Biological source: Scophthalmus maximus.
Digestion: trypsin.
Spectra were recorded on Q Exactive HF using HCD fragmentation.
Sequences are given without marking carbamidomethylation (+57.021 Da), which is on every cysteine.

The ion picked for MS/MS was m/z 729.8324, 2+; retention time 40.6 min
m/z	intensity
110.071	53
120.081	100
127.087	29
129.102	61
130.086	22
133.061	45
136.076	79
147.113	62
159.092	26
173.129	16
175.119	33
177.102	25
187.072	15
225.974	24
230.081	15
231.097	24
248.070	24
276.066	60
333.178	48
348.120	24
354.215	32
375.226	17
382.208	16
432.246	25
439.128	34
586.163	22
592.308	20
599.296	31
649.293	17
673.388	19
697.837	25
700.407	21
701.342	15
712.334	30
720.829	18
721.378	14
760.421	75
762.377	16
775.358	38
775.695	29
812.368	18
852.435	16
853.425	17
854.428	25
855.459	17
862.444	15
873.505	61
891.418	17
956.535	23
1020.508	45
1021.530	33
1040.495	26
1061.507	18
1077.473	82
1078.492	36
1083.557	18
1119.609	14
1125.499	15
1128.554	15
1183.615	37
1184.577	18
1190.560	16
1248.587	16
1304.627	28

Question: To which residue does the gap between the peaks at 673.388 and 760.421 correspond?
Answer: Gap: 87.033 | Match: serine (S) | Residue mass: 87.032

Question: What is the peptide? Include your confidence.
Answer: {"DCYM(ox)LSQLVGEK": 0.99}

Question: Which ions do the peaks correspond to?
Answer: y1 = 147.113 | y3 = 333.178 | y4 = 432.246 | y6 = 673.388 | y7 = 760.421 | y8 = 873.505 | y10 = 1183.615 | y10++ = 592.308 | b2 = 276.066 | b3 = 439.128 | b4 = 586.163 | y1-H2O = 129.102 | y1-NH3 = 130.086 | y10-CH4SO = 1119.609 | a2 = 248.070 | precursor-CH4SO++ = 697.837 | precursor-H2O++ = 720.829 | imm Y = 136.076

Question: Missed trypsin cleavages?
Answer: The peptide contains none.

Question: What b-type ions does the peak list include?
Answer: b2, b3 and b4.

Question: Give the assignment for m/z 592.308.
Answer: The ion at m/z 592.308 is y10++, corresponding to the last 10 residues (YMLSQLVGEK), charge 2+.

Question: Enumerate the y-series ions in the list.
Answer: y1, y3, y4, y6, y7, y8 and y10.